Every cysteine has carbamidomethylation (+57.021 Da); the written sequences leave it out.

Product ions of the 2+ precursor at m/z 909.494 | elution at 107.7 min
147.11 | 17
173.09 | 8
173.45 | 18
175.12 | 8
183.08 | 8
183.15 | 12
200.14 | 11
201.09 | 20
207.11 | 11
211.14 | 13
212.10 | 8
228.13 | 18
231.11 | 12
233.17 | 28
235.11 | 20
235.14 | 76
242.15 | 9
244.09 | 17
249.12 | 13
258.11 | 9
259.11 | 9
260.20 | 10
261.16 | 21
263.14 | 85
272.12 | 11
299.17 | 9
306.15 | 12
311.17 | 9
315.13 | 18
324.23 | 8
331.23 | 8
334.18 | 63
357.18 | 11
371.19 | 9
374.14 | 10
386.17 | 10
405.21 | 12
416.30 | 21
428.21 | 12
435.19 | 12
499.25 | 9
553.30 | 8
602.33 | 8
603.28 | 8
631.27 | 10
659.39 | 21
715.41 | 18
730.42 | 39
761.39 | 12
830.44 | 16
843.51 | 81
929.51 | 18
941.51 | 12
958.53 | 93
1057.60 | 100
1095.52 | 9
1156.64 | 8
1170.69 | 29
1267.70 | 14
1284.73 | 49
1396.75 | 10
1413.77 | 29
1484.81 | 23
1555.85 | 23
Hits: {"VYAAENLVDLANELRK": "99%"}
Elemental formula: C80H132N22O26 | Theoretical neutral mass: 1816.9683 Da | Bonds covered: 12 of 15 | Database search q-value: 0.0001 | Observed mass: 1816.973 Da | Residues whose order the peaks leave open: V1-Y2, N12-E13, L14-R15
Ions assigned:
- 147.11: y1
- 173.09: int AE-28
- 183.08: int AE-18
- 200.14: int NL-28
- 201.09: int AE
- 207.11: int YA-28
- 228.13: int NL
- 235.11: int YA
- 235.14: a2
- 244.09: int EN
- 263.14: b2
- 272.12: int AAE
- 299.17: int LAN
- 306.15: int YAA
- 315.13: int AEN
- 334.18: b3
- 357.18: int ENL
- 386.17: int AAEN
- 405.21: b4
- 416.30: y3
- 428.21: int AENL
- 435.19: int YAAE
- 631.27: b6-17
- 659.39: y5
- 730.42: y6
- 761.39: b7
- 843.51: y7
- 941.51: y8-17
- 958.53: y8
- 1057.60: y9
- 1170.69: y10
- 1267.70: y11-17
- 1284.73: y11
- 1396.75: y12-17
- 1413.77: y12
- 1484.81: y13
- 1555.85: y14

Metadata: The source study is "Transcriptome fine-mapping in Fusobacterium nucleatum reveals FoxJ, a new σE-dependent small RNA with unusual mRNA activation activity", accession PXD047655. This one is from Fusobacterium nucleatum subsp. nucleatum ATCC 23726. Sample conditions: strain: ATCC 23726; material: cells; genome: NZ_CP028109.1. Protein digestion was performed with trypsin. MS/MS on Orbitrap Fusion, fragmentation by HCD.